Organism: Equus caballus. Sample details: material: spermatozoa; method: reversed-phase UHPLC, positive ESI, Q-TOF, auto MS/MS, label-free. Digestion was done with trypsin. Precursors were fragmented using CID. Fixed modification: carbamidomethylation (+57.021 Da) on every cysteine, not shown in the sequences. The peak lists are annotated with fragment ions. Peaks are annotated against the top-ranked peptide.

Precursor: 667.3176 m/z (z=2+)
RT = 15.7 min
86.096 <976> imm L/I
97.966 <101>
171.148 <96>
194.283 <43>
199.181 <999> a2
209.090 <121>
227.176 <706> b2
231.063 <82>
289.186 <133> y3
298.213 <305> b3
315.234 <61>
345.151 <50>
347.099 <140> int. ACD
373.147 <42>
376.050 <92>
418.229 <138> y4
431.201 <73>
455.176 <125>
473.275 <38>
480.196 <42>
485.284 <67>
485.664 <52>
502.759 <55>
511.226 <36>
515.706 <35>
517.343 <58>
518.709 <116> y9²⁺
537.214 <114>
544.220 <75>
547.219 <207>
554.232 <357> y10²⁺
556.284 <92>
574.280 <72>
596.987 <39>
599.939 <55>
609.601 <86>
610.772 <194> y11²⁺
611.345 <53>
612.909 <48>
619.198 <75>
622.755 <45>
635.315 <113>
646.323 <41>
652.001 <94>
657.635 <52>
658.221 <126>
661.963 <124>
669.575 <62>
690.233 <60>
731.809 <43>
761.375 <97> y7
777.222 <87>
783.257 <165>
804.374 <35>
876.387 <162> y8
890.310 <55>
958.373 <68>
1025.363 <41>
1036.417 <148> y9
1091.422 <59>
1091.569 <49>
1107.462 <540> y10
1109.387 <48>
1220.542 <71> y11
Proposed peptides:
- ILACDDLDEAAK 0.99
Formula: C55H92N14O22S; Precursor error: -1.9 ppm; Bonds covered: 7 of 11; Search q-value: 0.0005; Observed mass: 1332.621 Da; Order taken from the database: D6-D8, A10-K12